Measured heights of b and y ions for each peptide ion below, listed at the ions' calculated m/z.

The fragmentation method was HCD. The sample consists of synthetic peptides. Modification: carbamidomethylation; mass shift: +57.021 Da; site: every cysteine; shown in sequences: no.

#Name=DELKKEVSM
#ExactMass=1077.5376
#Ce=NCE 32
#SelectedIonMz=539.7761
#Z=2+
"m/z","relative abundance","assignment"
"150.058","59","y1"
"237.090","100","y2"
"245.077","85","b2"
"358.161","10","b3"
"417.741","44","y7++"
"421.735","10","b7++"
"465.251","15","b8++"
"482.263","18","y8++"
"593.296","31","y5"
"614.351","10","b5"
"721.391","49","y6"
"743.393","31","b6"
"834.475","31","y7"
"842.462","46","b7"
"929.494","15","b8"
$$$$

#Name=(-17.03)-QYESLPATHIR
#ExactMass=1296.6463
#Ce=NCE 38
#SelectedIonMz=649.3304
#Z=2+
"m/z","relative abundance","assignment"
"175.119","14","y1"
"275.103","38","b2"
"288.203","6","y2"
"299.177","1","y5++"
"347.703","17","y6++"
"404.145","17","b3"
"425.262","7","y3"
"491.177","9","b4"
"526.310","11","y4"
"597.347","12","y5"
"694.399","100","y6"
"807.484","5","y7"
"894.516","6","y8"
$$$$

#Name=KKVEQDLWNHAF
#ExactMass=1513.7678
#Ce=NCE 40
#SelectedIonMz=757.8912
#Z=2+
"m/z","relative abundance","assignment"
"166.086","100","y1"
"237.123","14","y2"
"257.197","59","b2"
"356.266","41","b3"
"374.182","95","y3"
"394.198","5","y6++"
"485.308","14","b4"
"488.225","27","y4"
"613.367","18","b5"
"639.833","5","b10++"
"674.305","9","y5"
"728.394","23","b6"
"787.389","14","y6"
"841.478","27","b7"
"1027.557","14","b8"
"1141.600","18","b9"
"1386.680","5","y11"
$$$$

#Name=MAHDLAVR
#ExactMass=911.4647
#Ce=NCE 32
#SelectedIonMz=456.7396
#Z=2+
"m/z","relative abundance","assignment"
"175.119","14","y1"
"203.085","4","b2"
"274.187","3","y2"
"340.144","11","b3"
"345.224","11","y3"
"355.701","100","y6++"
"391.219","23","y7++"
"455.171","5","b4"
"458.309","40","y4"
"573.336","87","y5"
"639.292","2","b6"
"710.394","26","y6"
"781.432","16","y7"
$$$$

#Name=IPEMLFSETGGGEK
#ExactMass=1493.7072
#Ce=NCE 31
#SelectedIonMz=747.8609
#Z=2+
"m/z","relative abundance","assignment"
"147.113","10","y1"
"211.144","15","b2"
"340.187","20","b3"
"390.198","5","y4"
"447.220","12","y5"
"471.227","28","b4"
"548.267","22","y6"
"584.311","10","b5"
"677.310","11","y7"
"691.319","100","y13++"
"764.342","50","y8"
"911.411","83","y9"
"1024.495","42","y10"
"1155.535","42","y11"
"1284.578","27","y12"
"1381.630","11","y13"
$$$$

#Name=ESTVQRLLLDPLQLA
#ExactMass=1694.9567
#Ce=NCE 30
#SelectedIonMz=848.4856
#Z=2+
"m/z","relative abundance","assignment"
"203.139","15","y2"
"331.198","11","y3"
"464.267","5","b8++"
"541.334","22","y5"
"578.322","11","b10++"
"626.848","17","b11++"
"656.361","5","y6"
"683.390","9","b12++"
"701.358","7","b6"
"740.448","4","y13++"
"747.420","16","b13++"
"803.962","20","b14++"
"814.442","10","b7"
"927.526","24","b8"
"1040.610","46","b9"
"1155.637","100","b10"
"1279.773","6","y11"
"1365.774","29","b12"
"1493.832","8","b13"
$$$$

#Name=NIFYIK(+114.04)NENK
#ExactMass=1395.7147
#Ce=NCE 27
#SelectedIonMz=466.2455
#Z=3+
"m/z","relative abundance","assignment"
"147.113","28","y1"
"228.134","50","b2"
"261.156","40","y2"
"373.693","23","y5++"
"375.203","20","b3"
"390.198","10","y3"
"430.235","50","y6++"
"504.241","77","y4"
"511.767","50","y7++"
"538.266","8","b4"
"585.301","84","y8++"
"641.843","11","y9++"
"746.379","100","y5"
"859.463","98","y6"
"1022.527","20","y7"
$$$$

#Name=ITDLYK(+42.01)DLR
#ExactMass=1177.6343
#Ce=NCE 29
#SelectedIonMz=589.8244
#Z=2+
"m/z","relative abundance","assignment"
"175.119","12","y1"
"215.139","38","b2"
"288.203","42","y2"
"330.166","42","b3"
"368.703","6","y5++"
"403.230","15","y3"
"425.245","7","y6++"
"443.250","6","b4"
"482.759","2","y7++"
"533.282","5","y8++"
"573.336","36","y4"
"736.399","68","y5"
"849.483","33","y6"
"964.510","100","y7"
"1065.557","54","y8"
$$$$

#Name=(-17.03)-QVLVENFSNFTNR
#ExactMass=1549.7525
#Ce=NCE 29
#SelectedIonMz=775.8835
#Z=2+
"m/z","relative abundance","assignment"
"175.119","10","y1"
"211.108","1","b2"
"289.162","15","y2"
"324.192","79","b3"
"390.210","29","y3"
"423.260","46","b4"
"443.214","2","y7++"
"500.236","2","y8++"
"537.278","20","y4"
"552.303","9","b5"
"564.757","2","y9++"
"614.291","4","y10++"
"651.321","23","y5"
"666.346","3","b6"
"738.353","71","y6"
"813.414","22","b7"
"885.421","42","y7"
"999.464","74","y8"
"1128.507","100","y9"
"1161.557","4","b10"
"1227.575","12","y10"
$$$$

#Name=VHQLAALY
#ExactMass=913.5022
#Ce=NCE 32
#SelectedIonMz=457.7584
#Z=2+
"m/z","relative abundance","assignment"
"182.081","100","y1"
"237.135","25","b2"
"275.161","2","b5++"
"295.165","15","y2"
"365.193","36","b3"
"366.202","6","y3"
"478.277","17","b4"
"549.314","39","b5"
"550.324","10","y5"
"620.352","82","b6"
"733.436","9","b7"
$$$$

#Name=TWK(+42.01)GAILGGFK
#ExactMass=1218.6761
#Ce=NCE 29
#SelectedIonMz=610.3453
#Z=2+
"m/z","relative abundance","assignment"
"147.113","2","y1"
"288.134","38","b2"
"294.181","2","y2"
"351.203","3","y3"
"408.224","15","y4"
"458.240","16","b3"
"466.782","20","y9++"
"515.261","2","b4"
"521.308","13","y5"
"559.821","17","y10++"
"586.298","2","b5"
"634.392","9","y6"
"699.382","1","b6"
"705.429","8","y7"
"762.451","92","y8"
"932.556","100","y9"
"1118.636","1","y10"
$$$$